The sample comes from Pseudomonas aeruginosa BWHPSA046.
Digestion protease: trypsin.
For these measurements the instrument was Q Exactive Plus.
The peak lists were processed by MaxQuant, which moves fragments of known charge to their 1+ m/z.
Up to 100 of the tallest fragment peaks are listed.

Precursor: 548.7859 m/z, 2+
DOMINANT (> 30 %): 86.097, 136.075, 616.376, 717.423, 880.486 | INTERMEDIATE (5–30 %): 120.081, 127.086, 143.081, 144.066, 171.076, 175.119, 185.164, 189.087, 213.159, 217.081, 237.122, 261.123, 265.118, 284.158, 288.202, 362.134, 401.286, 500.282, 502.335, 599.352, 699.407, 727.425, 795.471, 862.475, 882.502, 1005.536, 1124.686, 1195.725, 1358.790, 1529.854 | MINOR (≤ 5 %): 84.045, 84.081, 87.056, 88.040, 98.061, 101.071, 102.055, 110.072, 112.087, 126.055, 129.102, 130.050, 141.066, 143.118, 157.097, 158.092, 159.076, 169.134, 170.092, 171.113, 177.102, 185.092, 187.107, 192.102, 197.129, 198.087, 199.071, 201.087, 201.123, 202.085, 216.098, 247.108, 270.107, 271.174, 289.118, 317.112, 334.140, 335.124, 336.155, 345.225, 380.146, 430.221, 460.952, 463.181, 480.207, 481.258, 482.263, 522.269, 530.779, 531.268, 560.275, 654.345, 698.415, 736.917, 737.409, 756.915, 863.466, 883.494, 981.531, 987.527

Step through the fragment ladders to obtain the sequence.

Precursor neutral mass is 1095.557 Da (m/z 548.7859, charge state 2+).

From the C-terminus, the y series, with water plus one proton (19.018) as its origin:
y1 175.119: +156.101 = R
y2 288.202: +113.083 = L/I
y3 401.286: +113.084 = L/I
y4 502.335: +101.049 = T
y5 616.376: +114.041 = N
y6 717.423: +101.047 = T
y7 880.486: +163.063 = Y
y8 981.531: +101.045 = T
Remaining mass between the last y ion and MH+: 115.03 = a gap consistent with D

Beginning at a proton (1.007), read the b ions from the N-terminus:
b2 217.081: +216.074 = a gap consistent with D + T, or E + S
b3 380.146: +163.065 = Y

Sequence with mass gaps: (115.03 Da)TYTNTLLR. I and L are not distinguished.

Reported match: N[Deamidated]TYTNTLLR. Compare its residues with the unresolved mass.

115.03 Da is N[Deamidated], whose residues add up to 115.027.
Total: 1095.556 Da calculated, 1095.557 Da from the precursor.

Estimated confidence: 99%
Peak identities: Imm-L/I 86.097 | Imm-N 87.056 | a1 88.040 | Imm-R-NH3 112.087 | Imm-Y 136.075 | y1-NH3 158.092 | y1 175.119 | a2 189.087 | int TN-H2O 198.087 | b2-H2O 199.071 | int TN 216.098 | b2 217.081 | int TY-CO 237.122 | int TY-H2O 247.108 | int TY 265.118 | y2-NH3 271.174 | y2 288.202 | b3-H2O 362.134 | b3 380.146 | y3 401.286 | b4-H2O 463.181 | int TYTN 480.207 | y8-H2O 2+ 482.263 | y4 502.335 | y5-NH3 599.352 | y5 616.376 | y6-H2O 699.407 | y6 717.423 | y7-H2O 862.475 | y7-NH3 863.466 | y7 880.486 | y8 981.531